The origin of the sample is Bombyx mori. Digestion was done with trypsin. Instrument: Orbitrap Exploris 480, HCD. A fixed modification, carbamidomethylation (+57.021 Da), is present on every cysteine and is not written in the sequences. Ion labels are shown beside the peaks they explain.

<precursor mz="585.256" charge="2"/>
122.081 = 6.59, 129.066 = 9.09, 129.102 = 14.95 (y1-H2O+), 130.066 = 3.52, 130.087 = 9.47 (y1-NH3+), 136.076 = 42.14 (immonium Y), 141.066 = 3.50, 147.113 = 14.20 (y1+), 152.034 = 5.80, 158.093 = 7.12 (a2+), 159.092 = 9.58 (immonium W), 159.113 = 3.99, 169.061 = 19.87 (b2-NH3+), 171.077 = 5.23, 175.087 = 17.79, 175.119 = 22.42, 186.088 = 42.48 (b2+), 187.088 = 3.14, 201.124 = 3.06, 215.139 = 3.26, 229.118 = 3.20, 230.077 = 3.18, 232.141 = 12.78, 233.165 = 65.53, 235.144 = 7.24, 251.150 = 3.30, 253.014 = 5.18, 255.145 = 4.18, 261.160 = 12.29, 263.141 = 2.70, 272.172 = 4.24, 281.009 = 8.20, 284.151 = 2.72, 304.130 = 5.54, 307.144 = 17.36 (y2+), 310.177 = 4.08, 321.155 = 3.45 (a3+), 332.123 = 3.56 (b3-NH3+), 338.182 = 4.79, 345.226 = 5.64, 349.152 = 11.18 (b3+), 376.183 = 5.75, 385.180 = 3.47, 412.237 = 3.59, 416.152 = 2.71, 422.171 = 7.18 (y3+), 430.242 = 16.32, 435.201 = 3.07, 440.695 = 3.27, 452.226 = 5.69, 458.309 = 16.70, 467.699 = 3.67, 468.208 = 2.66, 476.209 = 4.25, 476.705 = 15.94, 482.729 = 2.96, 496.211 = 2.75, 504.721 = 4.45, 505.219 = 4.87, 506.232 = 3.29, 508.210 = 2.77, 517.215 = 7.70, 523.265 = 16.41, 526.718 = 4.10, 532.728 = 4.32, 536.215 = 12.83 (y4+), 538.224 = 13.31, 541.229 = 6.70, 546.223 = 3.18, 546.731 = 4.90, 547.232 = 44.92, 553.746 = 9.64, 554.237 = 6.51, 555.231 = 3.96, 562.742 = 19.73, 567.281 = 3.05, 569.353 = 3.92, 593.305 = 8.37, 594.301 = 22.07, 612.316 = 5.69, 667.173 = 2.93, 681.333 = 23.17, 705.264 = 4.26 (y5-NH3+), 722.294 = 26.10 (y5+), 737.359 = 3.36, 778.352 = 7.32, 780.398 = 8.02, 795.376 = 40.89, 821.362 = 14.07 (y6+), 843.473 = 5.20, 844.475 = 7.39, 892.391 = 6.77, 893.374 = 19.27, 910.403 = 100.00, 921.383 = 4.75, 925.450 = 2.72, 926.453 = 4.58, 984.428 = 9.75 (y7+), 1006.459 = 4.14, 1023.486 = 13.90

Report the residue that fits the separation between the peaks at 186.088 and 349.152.
For a gap of 163.064, the match is tyrosine (Y), with residue mass 163.063.

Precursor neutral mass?
The expression (m/z − 1.00728) × 2 evaluates to 1168.497 Da.

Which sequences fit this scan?
GQYVWNDCK
P(correct): 0.99
Alternative assignments: none